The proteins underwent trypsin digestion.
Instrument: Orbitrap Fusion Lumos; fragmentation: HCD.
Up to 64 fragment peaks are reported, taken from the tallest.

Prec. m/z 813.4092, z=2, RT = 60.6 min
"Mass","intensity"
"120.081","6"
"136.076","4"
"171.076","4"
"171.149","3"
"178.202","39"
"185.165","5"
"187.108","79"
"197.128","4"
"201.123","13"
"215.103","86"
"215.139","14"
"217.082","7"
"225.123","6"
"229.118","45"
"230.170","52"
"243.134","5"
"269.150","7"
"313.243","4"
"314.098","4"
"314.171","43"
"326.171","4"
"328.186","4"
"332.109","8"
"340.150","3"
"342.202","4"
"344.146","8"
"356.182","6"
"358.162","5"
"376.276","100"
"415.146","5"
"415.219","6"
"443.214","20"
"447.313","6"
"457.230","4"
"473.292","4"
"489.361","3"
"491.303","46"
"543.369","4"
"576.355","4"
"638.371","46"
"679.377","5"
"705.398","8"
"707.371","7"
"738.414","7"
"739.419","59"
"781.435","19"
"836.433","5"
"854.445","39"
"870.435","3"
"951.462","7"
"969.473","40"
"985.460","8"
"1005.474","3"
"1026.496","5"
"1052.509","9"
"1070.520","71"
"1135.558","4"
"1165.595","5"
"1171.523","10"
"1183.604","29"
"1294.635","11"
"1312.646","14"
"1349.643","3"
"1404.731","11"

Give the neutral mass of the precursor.
Subtract 1.00728 from the m/z and multiply the result by 2: 1624.804 Da.

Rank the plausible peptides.
DVVELTDDTFDK[+229.1629] (confidence 0.99)

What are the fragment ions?
376.276 is y(1) | 491.303 is y(2) | 638.371 is y(3) | 739.419 is y(4) | 854.445 is y(5) | 969.473 is y(6) | 1070.520 is y(7) | 1183.604 is y(8) | 1312.646 is y(9) | 215.103 is b(2) | 314.171 is b(3) | 443.214 is b(4) | 473.292 is y(2)-18 | 836.433 is y(5)-18 | 951.462 is y(6)-18 | 1052.509 is y(7)-18 | 1165.595 is y(8)-18 | 1294.635 is y(9)-18 | 187.108 is a(2) | 415.219 is a(4) | 197.128 is LT-18 internal | 201.123 is VE-28 internal | 215.139 is LT internal | 217.082 is TD internal | 225.123 is EL-18 internal | 229.118 is VE internal | 243.134 is EL internal | 314.098 is TDD-18 internal | 328.186 is VVE internal | 332.109 is TDD internal | 342.202 is VEL internal | 120.081 is imm F | 230.170 is cleaved tag

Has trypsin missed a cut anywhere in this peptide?
Zero missed sites.